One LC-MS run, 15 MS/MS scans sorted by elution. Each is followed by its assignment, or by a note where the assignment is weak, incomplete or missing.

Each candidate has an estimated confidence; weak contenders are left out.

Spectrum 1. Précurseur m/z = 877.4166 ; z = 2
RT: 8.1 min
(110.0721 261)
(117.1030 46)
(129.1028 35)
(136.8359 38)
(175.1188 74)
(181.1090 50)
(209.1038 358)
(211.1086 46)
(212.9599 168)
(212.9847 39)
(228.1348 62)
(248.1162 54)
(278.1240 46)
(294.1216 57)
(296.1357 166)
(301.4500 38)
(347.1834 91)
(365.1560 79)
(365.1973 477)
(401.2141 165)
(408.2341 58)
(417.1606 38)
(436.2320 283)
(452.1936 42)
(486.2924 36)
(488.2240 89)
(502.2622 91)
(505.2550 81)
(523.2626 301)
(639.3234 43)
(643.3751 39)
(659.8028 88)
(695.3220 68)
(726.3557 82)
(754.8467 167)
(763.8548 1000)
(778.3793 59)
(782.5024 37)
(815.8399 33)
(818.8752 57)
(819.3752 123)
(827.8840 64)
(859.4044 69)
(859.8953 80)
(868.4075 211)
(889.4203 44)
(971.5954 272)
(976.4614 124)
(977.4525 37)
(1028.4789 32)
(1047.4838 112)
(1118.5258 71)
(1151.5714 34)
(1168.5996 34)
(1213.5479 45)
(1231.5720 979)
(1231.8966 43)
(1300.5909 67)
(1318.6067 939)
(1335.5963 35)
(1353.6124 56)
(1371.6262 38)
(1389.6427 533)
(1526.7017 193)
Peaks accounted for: 110.0721 imm(H); 175.1188 y1+; 181.1090 int(HA-CO); 209.1038 int(HA); 211.1086 b2-NH3+; 228.1348 b2+; 278.1240 int(HAS-H2O); 296.1357 int(HAS); 347.1834 b3-H2O+; 365.1973 b3+; 401.2141 y3+; 408.2341 a4+; 436.2320 b4+; 502.2622 y4+; 505.2550 b5-H2O+; 523.2626 b5+; 639.3234 y5+; 659.8028 y12++; 695.3220 y13++; 726.3557 y6+; 754.8467 y14-H2O++; 763.8548 y14++; 778.3793 b8+; 818.8752 y15-H2O++; 819.3752 y15-NH3++; 827.8840 y15++; 868.4075 prec-H2O++; 889.4203 y7+; 976.4614 y8+; 1028.4789 b10+; 1047.4838 y9+; 1118.5258 y10+; 1213.5479 y11-H2O+; 1231.5720 y11+; 1300.5909 y12-H2O+; 1318.6067 y12+; 1335.5963 b13-H2O+; 1353.6124 b13+; 1371.6262 y13-H2O+; 1389.6427 y13+; 1526.7017 y14+
Plausible peptides:
  VQHASP(ox)AASYSHTPER 0.90
Intensity explained: 85%
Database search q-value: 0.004
From protein: Intestinal-type alkaline phosphatase isoform X1 (alpi.2, A0AC58IF05)
Measured neutral mass: 1752.819 Da

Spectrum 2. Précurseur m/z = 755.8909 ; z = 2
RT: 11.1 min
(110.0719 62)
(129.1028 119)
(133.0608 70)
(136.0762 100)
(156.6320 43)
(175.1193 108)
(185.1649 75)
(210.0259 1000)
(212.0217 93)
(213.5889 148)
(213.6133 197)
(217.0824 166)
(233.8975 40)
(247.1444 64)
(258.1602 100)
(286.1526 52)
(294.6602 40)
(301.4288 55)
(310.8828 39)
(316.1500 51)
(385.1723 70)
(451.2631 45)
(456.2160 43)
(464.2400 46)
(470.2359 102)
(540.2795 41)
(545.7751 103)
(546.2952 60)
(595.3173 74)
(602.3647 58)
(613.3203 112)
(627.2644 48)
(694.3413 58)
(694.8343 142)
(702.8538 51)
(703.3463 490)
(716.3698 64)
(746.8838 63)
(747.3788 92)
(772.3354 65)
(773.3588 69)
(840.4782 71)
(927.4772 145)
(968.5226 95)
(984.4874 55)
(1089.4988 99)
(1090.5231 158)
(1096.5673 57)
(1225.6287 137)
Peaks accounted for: 110.0719 imm(H); 175.1193 y1+; 258.1602 a2+; 286.1526 b2+; 540.2795 y8-NH3++; 602.3647 y4+; 613.3203 y9++; 746.8838 prec-H2O++; 747.3788 prec-NH3++; 840.4782 y6+; 968.5226 y7+; 1096.5673 y8+; 1225.6287 y9+
Plausible peptides:
  WVEQQTHEK(cam)IR 0.35
  WVEQQTHE(cam)KIR 0.30
  WVEQQTH(cam)EKIR 0.05
Measured neutral mass: 1509.767 Da

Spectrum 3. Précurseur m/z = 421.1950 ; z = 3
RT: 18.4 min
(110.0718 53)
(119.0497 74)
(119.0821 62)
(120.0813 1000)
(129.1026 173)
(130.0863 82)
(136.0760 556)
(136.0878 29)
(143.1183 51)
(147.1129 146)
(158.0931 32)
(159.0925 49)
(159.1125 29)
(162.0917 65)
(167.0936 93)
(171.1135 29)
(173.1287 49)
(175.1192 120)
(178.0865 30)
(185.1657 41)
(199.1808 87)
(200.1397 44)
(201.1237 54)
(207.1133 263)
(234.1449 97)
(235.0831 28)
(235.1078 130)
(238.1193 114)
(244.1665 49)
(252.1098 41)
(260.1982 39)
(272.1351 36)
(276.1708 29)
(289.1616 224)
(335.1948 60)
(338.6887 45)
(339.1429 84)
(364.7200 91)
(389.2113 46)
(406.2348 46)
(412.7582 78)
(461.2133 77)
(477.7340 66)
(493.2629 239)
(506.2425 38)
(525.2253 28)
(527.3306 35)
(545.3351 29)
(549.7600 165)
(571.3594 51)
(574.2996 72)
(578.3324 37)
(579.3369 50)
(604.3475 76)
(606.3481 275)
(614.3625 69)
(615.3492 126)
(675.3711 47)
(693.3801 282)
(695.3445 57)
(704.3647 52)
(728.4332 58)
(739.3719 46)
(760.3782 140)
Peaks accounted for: 110.0718 imm(H); 136.0760 imm(Y); 158.0931 y1-NH3+; 159.0925 imm(W); 175.1192 y1+; 272.1351 y2-NH3+; 289.1616 y2+; 339.1429 int(SGH(cam)); 461.2133 y4+; 477.7340 y7++; 506.2425 y8++; 525.2253 int(SGH(cam)W); 549.7600 y9++; 574.2996 y5+; 760.3782 y6+
Plausible peptides:
  YSGH(cam)WLGDNR 0.90
Intensity explained: 27%
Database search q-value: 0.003
From protein: Lysosomal alpha-glucosidase isoform X1 (gaa2, A0A8M3AXU8)
Measured neutral mass: 1260.563 Da

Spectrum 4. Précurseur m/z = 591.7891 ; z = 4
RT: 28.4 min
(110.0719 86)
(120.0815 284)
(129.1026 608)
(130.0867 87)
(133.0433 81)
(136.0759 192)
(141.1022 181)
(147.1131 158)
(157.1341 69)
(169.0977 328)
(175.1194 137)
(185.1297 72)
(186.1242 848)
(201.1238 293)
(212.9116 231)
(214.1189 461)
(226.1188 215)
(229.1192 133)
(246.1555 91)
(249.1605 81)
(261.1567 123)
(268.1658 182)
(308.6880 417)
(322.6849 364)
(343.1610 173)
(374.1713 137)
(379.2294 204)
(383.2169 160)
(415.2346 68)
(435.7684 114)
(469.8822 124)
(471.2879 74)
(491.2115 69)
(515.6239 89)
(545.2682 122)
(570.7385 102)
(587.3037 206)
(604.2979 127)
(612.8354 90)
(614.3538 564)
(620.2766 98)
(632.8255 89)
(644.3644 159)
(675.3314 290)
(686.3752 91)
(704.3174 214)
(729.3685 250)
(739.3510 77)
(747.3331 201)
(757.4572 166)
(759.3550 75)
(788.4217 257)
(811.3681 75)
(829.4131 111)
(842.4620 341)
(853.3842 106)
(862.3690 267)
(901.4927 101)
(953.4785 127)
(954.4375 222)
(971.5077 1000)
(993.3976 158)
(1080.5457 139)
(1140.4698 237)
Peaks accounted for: 110.0719 imm(H); 120.0815 imm(F); 133.0433 imm(C(cam)); 175.1194 y1+; 246.1555 y2+; 268.1658 int(PAV); 374.1713 y6++; 383.2169 y3+; 415.2346 int(PAVF); 469.8822 y12+++; 570.7385 y9++; 587.3037 y5+; 612.8354 b12++; 620.2766 y10++; 686.3752 b13++; 704.3174 y12++; 747.3331 y6+; 759.3550 y13-H2O++; 829.4131 b8+; 862.3690 y7+; 993.3976 y8+; 1140.4698 y9+
Plausible peptides:
  IGK(cam)NTGSNKPAVFMDC(cam)GFHAR 0.45
  (cam)-IGKNTGSNKPAVFMDC(cam)GFHAR 0.20
Measured neutral mass: 2363.127 Da

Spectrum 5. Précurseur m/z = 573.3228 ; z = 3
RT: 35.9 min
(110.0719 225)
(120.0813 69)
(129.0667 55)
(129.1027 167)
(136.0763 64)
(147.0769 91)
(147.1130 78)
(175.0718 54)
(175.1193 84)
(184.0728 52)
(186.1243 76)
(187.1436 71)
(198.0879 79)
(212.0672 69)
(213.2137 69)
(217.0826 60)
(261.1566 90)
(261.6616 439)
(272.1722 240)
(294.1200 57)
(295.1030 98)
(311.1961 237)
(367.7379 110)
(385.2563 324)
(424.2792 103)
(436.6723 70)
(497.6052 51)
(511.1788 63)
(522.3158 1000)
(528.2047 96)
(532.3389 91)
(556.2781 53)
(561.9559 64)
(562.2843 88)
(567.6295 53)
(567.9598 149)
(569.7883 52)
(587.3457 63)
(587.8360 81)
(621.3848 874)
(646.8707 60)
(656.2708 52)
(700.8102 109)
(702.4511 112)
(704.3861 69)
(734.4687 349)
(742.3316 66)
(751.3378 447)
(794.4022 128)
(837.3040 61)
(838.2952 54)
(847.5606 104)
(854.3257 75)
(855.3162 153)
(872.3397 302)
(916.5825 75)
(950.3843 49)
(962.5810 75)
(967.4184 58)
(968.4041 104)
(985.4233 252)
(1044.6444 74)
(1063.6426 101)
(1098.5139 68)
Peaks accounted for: 129.1027 y1-H2O+; 147.0769 a2+; 147.1130 y1+; 175.0718 b2+; 702.4511 y7+; 916.5825 y9+; 1044.6444 y10+
Plausible peptides:
  SSNAEAIQTIAVGKSIK via the M+1 peak 0.85
Intensity explained: 7%
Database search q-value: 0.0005
From protein: chymotrypsin (ctrb.1, Q7SX97)
Measured neutral mass: 1716.947 Da (M+1 peak)

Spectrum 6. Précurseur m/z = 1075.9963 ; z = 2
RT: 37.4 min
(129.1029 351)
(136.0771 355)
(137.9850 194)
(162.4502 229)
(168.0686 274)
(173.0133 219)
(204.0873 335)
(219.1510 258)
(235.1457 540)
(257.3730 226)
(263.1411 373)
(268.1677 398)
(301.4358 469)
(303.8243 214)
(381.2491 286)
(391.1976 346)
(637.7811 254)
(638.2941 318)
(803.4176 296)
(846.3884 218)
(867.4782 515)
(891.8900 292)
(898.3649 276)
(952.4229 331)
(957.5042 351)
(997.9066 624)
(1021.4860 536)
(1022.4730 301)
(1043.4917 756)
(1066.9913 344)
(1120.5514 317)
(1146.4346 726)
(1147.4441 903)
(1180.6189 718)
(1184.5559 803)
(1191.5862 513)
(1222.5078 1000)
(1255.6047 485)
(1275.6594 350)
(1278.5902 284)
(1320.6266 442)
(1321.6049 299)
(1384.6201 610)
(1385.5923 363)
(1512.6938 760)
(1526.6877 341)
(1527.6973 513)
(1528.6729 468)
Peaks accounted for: 129.1029 y1-H2O+; 136.0771 imm(Y); 219.1510 a2+; 638.2941 b5+; 803.4176 y7+; 952.4229 y16++; 1021.4860 y9+; 1043.4917 prec-CH4SO++; 1066.9913 prec-NH3++; 1120.5514 y10-CH4SO+; 1184.5559 y10+; 1191.5862 y11-CH4SO+; 1255.6047 y11+; 1320.6266 y12-CH4SO+; 1384.6201 y12+; 1512.6938 y13+
Plausible peptides:
  VFNNYQEAYAM(ox)C(cam)SGVRPK via the M+1 peak 0.90
Intensity explained: 37%
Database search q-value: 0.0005
From protein: Intelectin-1 isoform X1 (itln1, A0AC58JFF1)
Measured neutral mass: 2149.978 Da (M+1 peak)

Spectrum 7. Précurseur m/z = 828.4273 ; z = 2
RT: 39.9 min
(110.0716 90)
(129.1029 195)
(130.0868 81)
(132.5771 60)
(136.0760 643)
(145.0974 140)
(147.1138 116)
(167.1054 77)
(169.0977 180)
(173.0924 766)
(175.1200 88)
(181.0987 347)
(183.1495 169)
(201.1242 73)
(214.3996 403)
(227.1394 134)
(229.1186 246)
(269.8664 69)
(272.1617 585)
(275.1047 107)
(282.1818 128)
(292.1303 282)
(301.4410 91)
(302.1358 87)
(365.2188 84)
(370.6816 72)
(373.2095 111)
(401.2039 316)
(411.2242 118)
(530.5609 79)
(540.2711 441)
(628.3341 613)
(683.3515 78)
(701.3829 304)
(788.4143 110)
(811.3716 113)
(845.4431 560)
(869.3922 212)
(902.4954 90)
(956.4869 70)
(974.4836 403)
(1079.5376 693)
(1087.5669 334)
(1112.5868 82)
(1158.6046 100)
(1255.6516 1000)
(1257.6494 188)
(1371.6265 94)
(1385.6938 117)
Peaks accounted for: 129.1029 y1-H2O+; 130.0868 y1-NH3+; 145.0974 a2+; 147.1138 y1+; 169.0977 int(PA); 173.0924 b2+; 201.1242 int(VE-CO); 229.1186 int(VE); 272.1617 b3+; 282.1818 int(PAL); 373.2095 a4+; 401.2039 b4+; 411.2242 int(EPAL); 628.3341 y13++; 701.3829 y7+; 788.4143 y8+; 845.4431 y9+; 974.4836 y10+; 1087.5669 y11+; 1158.6046 y12+; 1255.6516 y13+
Plausible peptides:
  TAVEPALEGSPTAGS(fo)LK 0.65
  TAVEPALEGSPT(fo)AGSLK 0.20
From protein: Apolipoprotein A-II (apoa2, B3DFP9)
Measured neutral mass: 1654.840 Da

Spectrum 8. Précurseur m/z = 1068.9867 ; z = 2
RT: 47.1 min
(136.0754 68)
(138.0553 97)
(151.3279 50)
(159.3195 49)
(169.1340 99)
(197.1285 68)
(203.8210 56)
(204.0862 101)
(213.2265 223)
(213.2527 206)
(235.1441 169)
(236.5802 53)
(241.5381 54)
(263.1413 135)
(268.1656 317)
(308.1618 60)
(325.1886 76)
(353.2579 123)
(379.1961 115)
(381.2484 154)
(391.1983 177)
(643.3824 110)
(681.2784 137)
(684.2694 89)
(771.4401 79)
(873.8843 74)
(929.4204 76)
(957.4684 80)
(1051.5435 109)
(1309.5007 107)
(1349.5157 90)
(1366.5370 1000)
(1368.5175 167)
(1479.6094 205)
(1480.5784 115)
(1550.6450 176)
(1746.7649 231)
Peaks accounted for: 136.0754 imm(Y); 169.1340 int(PV-CO); 197.1285 int(PV); 235.1441 a2+; 263.1413 b2+; 268.1656 int(PVA); 325.1886 int(VQP); 381.2484 int(PVAL); 391.1983 b3+; 681.2784 y5+; 771.4401 b7+; 873.8843 y16++; 929.4204 y17-NH3++; 1349.5157 y12-NH3+; 1366.5370 y12+; 1479.6094 y13+; 1550.6450 y14+; 1746.7649 y16+
Plausible peptides:
  YVQPVALPNGC(cam)AADGTM(cam)C(cam)R 0.35
Measured neutral mass: 2135.959 Da

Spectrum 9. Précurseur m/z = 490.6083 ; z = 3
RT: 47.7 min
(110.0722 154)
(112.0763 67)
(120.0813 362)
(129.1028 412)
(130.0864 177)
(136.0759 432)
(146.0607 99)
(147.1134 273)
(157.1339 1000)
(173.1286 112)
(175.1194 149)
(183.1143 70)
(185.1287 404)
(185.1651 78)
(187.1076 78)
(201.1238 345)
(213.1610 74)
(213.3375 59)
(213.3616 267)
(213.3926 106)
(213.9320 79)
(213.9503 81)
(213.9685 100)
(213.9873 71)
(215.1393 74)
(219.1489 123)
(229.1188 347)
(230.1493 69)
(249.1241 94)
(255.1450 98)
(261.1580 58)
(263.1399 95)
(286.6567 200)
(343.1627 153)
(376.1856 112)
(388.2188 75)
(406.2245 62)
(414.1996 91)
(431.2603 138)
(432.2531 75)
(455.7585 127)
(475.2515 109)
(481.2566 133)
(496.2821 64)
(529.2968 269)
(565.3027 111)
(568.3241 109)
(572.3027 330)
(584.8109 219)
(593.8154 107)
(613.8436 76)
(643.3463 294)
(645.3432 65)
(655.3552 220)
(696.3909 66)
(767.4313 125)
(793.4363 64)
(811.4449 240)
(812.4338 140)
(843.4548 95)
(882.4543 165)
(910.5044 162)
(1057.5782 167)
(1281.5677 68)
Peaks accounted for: 110.0722 imm(H); 120.0813 imm(F); 129.1028 y1-H2O+; 130.0864 y1-NH3+; 147.1134 y1+; 157.1339 a2+; 185.1287 b2+; 185.1651 int(IV-CO); 201.1238 int(VE-CO); 213.1610 int(IV); 229.1188 int(VE); 376.1856 int(VEF); 406.2245 y7++; 431.2603 y4+; 455.7585 y8++; 529.2968 y9++; 568.3241 y5+; 584.8109 y10-H2O++; 593.8154 y10++; 643.3463 y11++; 655.3552 y6+; 793.4363 y7-H2O+; 811.4449 y7+; 910.5044 y8+; 1057.5782 y9+
Plausible peptides:
  AIVEFVK(fo)SHGNLK 0.85
Intensity explained: 57%
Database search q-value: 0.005
From protein: Carboxypeptidase A1 (cpa1, Q4VBJ2)
Measured neutral mass: 1468.803 Da

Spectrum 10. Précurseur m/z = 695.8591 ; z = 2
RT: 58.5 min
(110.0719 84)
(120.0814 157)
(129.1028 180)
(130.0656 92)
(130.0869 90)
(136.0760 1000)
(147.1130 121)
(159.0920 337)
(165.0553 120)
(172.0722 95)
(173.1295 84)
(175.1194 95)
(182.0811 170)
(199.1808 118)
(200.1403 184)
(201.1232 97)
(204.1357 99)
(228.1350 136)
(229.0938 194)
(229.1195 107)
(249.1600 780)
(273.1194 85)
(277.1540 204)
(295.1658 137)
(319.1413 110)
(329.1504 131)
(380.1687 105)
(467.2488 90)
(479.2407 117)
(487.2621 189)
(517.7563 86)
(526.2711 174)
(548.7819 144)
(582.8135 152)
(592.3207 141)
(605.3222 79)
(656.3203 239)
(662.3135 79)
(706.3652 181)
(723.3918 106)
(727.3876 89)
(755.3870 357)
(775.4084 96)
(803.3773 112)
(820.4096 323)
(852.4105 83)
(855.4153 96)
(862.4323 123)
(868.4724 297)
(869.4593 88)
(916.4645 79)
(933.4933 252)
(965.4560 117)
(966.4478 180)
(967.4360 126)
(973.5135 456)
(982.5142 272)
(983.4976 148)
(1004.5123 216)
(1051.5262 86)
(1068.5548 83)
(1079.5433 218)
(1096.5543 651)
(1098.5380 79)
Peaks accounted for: 110.0719 imm(H); 136.0760 imm(Y); 182.0811 y1+; 200.1403 int(LN-CO); 228.1350 int(LN); 229.0938 int(NN); 249.1600 a2+; 277.1540 b2+; 295.1658 y2+; 380.1687 int(ANH(cam)); 479.2407 int(ANH(cam)V); 548.7819 b9++; 605.3222 b10++; 656.3203 b5+; 727.3876 a6+; 755.3870 b6+; 868.4724 b7+; 982.5142 b8+; 1068.5548 a9+; 1079.5433 b9-NH3+; 1096.5543 b9+
Plausible peptides:
  YIANH(cam)VLNNLY 0.70
Measured neutral mass: 1389.704 Da

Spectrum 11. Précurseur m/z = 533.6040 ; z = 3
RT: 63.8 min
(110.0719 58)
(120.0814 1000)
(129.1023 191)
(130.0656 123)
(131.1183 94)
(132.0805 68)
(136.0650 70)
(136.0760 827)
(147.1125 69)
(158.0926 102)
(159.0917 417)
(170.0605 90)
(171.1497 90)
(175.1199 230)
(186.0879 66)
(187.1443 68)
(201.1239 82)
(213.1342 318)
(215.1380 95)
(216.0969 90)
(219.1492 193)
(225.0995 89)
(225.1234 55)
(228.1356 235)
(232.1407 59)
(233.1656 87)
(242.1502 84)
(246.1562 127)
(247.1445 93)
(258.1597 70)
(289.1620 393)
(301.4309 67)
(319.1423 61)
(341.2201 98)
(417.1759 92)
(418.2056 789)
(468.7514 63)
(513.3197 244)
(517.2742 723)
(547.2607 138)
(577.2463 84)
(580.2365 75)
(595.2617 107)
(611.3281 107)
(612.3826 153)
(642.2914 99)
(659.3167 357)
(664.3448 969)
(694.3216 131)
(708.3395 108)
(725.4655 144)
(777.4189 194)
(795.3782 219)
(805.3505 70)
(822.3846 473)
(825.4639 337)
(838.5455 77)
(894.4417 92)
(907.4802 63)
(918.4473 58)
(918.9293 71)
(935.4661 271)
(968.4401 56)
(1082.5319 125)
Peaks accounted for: 120.0814 imm(F); 136.0760 imm(Y); 158.0926 y1-NH3+; 175.1199 y1+; 219.1492 int(FV-CO); 232.1407 y2+; 247.1445 int(FV); 289.1620 y3+; 417.1759 int(PN(deam)GF); 418.2056 y4+; 517.2742 y5+; 642.2914 b6-NH3+; 659.3167 b6+; 664.3448 y6+; 777.4189 y7+; 805.3505 b7-NH3+; 822.3846 b7+; 918.4473 b8-NH3+; 935.4661 b8+; 1082.5319 b9+
Plausible peptides:
  KNPN(deam)GFYLFVEGGR 0.75
  KN(deam)PNGFYLFVEGGR 0.20
From protein: alkaline phosphatase (alpi.2, Q4QRJ9)
Measured neutral mass: 1597.790 Da

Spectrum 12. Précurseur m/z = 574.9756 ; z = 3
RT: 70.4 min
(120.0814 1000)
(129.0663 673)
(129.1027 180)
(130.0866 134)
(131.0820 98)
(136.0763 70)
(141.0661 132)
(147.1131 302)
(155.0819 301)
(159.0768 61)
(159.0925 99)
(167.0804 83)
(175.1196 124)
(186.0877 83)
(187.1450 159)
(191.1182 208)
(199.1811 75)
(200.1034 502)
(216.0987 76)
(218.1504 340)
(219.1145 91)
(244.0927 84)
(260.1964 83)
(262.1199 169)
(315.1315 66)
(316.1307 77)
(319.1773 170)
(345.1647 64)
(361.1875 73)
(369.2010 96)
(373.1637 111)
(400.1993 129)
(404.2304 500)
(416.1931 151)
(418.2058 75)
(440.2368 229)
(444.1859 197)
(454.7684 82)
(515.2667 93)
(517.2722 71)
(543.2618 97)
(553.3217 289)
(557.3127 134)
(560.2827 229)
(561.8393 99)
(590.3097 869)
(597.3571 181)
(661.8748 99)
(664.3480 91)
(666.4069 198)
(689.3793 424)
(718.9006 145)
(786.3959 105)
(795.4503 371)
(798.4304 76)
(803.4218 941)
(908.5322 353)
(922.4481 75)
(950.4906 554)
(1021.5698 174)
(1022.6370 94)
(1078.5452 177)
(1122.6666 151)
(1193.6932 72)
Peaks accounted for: 129.0663 b2+; 175.1196 y1+; 186.0877 b3+; 315.1315 int(NEA); 369.2010 y2+; 440.2368 y3+; 454.7684 y7++; 553.3217 y4+; 561.8393 y9++; 597.3571 y10++; 661.8748 y11++; 666.4069 y5+; 718.9006 y12++; 795.4503 y6+; 908.5322 y7+; 1122.6666 y9+; 1193.6932 y10+
Plausible peptides:
  GAGTNEATIIEILAH(cam)R 0.90
Intensity explained: 25%
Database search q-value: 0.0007
From protein: Annexin A4 isoform X1 (anxa4, A0AC58GJ28)
Measured neutral mass: 1721.905 Da

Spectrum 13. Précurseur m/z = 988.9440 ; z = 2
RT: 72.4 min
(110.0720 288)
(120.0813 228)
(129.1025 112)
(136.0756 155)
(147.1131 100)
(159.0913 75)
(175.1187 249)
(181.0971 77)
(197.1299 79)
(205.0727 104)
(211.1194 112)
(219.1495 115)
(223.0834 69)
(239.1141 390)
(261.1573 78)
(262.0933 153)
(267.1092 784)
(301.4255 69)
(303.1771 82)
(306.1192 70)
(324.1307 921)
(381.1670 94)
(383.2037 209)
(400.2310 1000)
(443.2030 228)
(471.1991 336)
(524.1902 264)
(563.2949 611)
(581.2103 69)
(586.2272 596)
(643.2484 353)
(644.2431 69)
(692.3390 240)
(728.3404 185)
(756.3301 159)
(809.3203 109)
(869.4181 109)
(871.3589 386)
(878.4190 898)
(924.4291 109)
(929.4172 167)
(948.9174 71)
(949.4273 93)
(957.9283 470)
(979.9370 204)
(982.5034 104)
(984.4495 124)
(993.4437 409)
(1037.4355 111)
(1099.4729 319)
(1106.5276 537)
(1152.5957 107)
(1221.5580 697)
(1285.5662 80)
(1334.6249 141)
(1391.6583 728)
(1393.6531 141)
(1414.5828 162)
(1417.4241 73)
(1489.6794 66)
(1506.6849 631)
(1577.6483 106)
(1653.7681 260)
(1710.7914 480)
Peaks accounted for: 110.0720 imm(H); 120.0813 imm(F); 136.0756 imm(Y); 159.0913 imm(W); 175.1187 y1+; 239.1141 a2+; 267.1092 b2+; 303.1771 y3+; 306.1192 b3-H2O+; 324.1307 b3+; 383.2037 y4-NH3+; 400.2310 y4+; 443.2030 a4+; 471.1991 b4+; 563.2949 y5+; 586.2272 b5+; 643.2484 b6+; 692.3390 y6+; 728.3404 a7+; 756.3301 b7+; 871.3589 b8+; 878.4190 y7+; 924.4291 y16++; 979.9370 prec-H2O++; 984.4495 b9+; 993.4437 y8+; 1099.4729 b10+; 1106.5276 y9+; 1221.5580 y10+; 1285.5662 b11+; 1334.6249 y11+; 1391.6583 y12+; 1414.5828 b12+; 1489.6794 y13-NH3+; 1506.6849 y13+; 1577.6483 b13+; 1653.7681 y14+; 1710.7914 y15+
Plausible peptides:
  (fo)-THGFDGLDLDWEYPGAR 0.85
Intensity explained: 81%
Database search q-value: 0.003
From protein: Chitinase, acidic.3 isoform X1 (chia.3, A0AC58GPZ0)
Measured neutral mass: 1975.873 Da

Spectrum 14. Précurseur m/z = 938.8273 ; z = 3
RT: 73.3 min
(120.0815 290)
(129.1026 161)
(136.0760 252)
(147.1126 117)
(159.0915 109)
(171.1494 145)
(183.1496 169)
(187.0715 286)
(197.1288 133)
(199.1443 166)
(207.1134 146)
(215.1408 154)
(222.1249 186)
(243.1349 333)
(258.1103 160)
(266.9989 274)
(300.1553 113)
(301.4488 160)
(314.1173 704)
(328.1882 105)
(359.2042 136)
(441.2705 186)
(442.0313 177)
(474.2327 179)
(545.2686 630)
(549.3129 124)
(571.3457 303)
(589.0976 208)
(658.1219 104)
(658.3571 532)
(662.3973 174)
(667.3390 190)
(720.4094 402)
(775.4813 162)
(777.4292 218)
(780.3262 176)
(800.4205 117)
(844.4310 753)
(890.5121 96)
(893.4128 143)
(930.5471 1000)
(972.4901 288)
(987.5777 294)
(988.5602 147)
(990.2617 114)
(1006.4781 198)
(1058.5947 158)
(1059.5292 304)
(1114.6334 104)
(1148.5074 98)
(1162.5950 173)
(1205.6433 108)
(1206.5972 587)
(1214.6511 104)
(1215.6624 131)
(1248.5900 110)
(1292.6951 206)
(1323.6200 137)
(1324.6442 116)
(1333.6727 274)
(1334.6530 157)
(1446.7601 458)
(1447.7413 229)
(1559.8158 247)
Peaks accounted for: 120.0815 imm(F); 136.0760 imm(Y); 549.3129 b5+; 662.3973 b6+; 720.4094 y6+; 775.4813 b7+; 930.5471 y8+; 1058.5947 y9+; 1292.6951 y11+
Plausible peptides:
  AH(cam)GILLLNSNAM(ox)DVSFQPIPALTYR 0.35
Measured neutral mass: 2813.460 Da

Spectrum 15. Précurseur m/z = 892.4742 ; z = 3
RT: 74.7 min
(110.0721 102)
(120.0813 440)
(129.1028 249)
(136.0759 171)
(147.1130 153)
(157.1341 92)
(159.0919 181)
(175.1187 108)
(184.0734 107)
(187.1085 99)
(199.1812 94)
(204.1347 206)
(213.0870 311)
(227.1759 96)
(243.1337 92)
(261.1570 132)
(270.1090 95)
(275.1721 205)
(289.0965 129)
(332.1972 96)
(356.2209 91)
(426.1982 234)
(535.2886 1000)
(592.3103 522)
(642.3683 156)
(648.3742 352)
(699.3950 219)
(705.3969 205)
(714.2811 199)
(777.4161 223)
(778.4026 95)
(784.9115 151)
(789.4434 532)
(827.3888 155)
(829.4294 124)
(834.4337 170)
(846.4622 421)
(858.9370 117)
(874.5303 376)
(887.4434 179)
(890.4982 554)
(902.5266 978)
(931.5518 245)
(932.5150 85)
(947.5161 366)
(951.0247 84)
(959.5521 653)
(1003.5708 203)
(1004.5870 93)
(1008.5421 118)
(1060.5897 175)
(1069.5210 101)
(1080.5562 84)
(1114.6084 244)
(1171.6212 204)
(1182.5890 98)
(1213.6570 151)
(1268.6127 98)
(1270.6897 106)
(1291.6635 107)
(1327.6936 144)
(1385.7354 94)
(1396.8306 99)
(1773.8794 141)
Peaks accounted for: 120.0813 imm(F); 129.1028 y1-H2O+; 136.0759 imm(Y); 147.1130 y1+; 187.1085 y2-NH3+; 199.1812 int(IL-CO); 204.1347 y2+; 227.1759 int(IL); 243.1337 int(LE); 270.1090 int(PD(cam)); 275.1721 y3+; 289.0965 int(C(cam)Q); 332.1972 int(LAF); 356.2209 int(ILE); 535.2886 y5+; 642.3683 b6+; 648.3742 y6+; 777.4161 y7+; 789.4434 b7+; 874.5303 a8+; 887.4434 y15++; 890.4982 y8+; 902.5266 b8+; 1003.5708 y9+; 1114.6084 y10-NH3+; 1171.6212 b10+; 1270.6897 b11+; 1291.6635 y11+; 1773.8794 y15+
Plausible peptides:
  GRFPLAFIPD(cam)VNC(cam)QILELPYAGK 0.60
  (cam)-GRFPLAFIPDVNC(cam)QILELPYAGK 0.05
Measured neutral mass: 2674.401 Da

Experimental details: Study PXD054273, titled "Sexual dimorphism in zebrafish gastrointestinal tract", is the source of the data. Sample species: Danio rerio. Conditions of this sample: material: gastrointestinal tract. Proteins were subjected to digestion with trypsin. Acquisition: HCD on Q Exactive HF.